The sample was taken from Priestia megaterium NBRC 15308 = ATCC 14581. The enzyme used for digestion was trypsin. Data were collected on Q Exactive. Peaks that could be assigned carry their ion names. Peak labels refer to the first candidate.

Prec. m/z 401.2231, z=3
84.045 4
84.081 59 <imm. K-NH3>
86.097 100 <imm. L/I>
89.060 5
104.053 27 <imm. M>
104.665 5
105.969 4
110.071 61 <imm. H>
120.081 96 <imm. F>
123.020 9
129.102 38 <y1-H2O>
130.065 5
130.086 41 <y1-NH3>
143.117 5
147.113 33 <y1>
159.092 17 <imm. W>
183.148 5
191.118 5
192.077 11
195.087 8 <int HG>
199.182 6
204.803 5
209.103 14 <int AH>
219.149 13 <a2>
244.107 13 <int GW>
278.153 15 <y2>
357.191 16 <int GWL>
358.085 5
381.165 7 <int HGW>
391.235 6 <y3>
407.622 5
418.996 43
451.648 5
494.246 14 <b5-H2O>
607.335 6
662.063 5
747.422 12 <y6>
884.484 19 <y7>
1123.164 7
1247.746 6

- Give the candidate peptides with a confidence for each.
  - VFAHGWLLMK | 99%

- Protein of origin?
  Methionine--tRNA ligase (metG, A0A0B6AGZ0), residues 298 to 307.